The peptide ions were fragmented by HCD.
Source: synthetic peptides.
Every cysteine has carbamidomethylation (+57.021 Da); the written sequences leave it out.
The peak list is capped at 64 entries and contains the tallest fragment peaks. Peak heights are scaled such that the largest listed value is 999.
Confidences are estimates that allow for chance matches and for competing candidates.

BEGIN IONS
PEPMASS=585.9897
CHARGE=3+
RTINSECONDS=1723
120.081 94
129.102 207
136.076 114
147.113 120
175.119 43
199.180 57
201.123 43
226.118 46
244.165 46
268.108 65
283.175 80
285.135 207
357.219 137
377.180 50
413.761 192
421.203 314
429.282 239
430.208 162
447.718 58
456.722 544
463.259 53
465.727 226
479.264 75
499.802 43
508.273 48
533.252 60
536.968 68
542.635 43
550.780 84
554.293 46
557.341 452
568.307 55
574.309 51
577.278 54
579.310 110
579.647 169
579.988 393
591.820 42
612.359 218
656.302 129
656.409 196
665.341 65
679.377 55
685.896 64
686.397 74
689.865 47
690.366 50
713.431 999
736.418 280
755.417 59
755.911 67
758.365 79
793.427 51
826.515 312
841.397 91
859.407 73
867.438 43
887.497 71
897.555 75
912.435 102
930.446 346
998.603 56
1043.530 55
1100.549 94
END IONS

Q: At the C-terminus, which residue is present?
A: K, that is, lysine.

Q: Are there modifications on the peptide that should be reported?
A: The answer is no.

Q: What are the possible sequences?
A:
#1 FHTFPQTAIGVGAPGKK: 0.99

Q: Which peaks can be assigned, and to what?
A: 120.081 (F immonium); 129.102 (y1-H2O); 147.113 (y1); 226.118 (internal PQ); 283.175 (internal PGK); 285.135 (b2); 357.219 (y8²⁺); 413.761 (y9²⁺); 421.203 (b7-H2O²⁺); 429.282 (y4); 430.208 (b7²⁺); 456.722 (b8-H2O²⁺); 465.727 (b8²⁺); 499.802 (y11²⁺); 533.252 (b4); 536.968 (y16³⁺); 550.780 (b10²⁺); 557.341 (y6); 568.307 (internal PQTAIG); 579.988 (parent-H2O³⁺); 612.359 (y13²⁺); 656.409 (y7); 685.896 (y14²⁺); 686.397 (y14²⁺+i); 713.431 (y8); 736.418 (y15²⁺); 758.365 (b6); 826.515 (y9); 841.397 (b7-H2O); 859.407 (b7); 897.555 (y10); 912.435 (b8-H2O); 930.446 (b8); 998.603 (y11); 1043.530 (b9); 1100.549 (b10)